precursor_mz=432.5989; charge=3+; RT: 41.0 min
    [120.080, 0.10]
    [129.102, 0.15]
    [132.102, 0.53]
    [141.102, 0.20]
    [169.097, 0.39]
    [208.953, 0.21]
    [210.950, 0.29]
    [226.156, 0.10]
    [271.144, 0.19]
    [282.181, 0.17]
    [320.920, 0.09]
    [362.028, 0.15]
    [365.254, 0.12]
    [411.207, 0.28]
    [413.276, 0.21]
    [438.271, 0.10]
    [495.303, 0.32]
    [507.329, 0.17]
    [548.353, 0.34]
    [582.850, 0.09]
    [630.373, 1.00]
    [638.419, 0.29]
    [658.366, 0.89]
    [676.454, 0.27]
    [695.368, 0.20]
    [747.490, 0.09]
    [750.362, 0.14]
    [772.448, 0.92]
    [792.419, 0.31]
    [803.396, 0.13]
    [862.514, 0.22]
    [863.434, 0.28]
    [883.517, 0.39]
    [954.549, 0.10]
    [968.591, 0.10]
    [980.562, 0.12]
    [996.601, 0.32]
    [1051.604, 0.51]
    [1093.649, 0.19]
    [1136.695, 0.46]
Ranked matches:
1) APRIGYPKPALL (very strong, 99%)
Modifications: none
Theoretical neutral mass: 1294.7761 Da
Precursor error: -1.0 ppm
Bond coverage: 7 of 11
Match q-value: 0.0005
Protein: Tryptophan--tRNA ligase, cytoplasmic (WARS1, P23381)
Organism: Homo sapiens
Residues whose order the peaks leave open: A1-P2, R3-G5, P7-K8
Explained peaks:
    [120.080, 0.10] <n/a>
    [129.102, 0.15] <n/a>
    [132.102, 0.53] <y(1)>
    [141.102, 0.20] <a(2)>
    [169.097, 0.39] <b(2)>
    [208.953, 0.21] <n/a>
    [210.950, 0.29] <n/a>
    [226.156, 0.10] <n/a>
    [271.144, 0.19] <n/a>
    [282.181, 0.17] <internal-PAL>
    [320.920, 0.09] <n/a>
    [362.028, 0.15] <n/a>
    [365.254, 0.12] <n/a>
    [411.207, 0.28] <n/a>
    [413.276, 0.21] <y(4)>
    [438.271, 0.10] <n/a>
    [495.303, 0.32] <b(5)>
    [507.329, 0.17] <internal-PKPAL>
    [548.353, 0.34] <n/a>
    [582.850, 0.09] <b(11) 2+>
    [630.373, 1.00] <a(6)>
    [638.419, 0.29] <y(6)>
    [658.366, 0.89] <b(6)>
    [676.454, 0.27] <n/a>
    [695.368, 0.20] <n/a>
    [747.490, 0.09] <n/a>
    [750.362, 0.14] <n/a>
    [772.448, 0.92] <n/a>
    [792.419, 0.31] <n/a>
    [803.396, 0.13] <n/a>
    [862.514, 0.22] <n/a>
    [863.434, 0.28] <n/a>
    [883.517, 0.39] <b(8)>
    [954.549, 0.10] <n/a>
    [968.591, 0.10] <n/a>
    [980.562, 0.12] <b(9)>
    [996.601, 0.32] <n/a>
    [1051.604, 0.51] <b(10)>
    [1093.649, 0.19] <n/a>
    [1136.695, 0.46] <n/a>

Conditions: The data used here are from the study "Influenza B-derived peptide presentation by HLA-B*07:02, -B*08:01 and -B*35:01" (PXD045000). Origin (species): Homo sapiens. Recorded for this sample: strain: C1R.B*07:02; material: B-lymphoblastoid cells; genotype: transfected with HLA-B*07:02; treatment: uninfected; extract: HLA class I peptides immunopurified with W6/32 antibody; fraction: pool 2. The peptides were analyzed without enzymatic digestion. The instrument in this experiment was Q Exactive.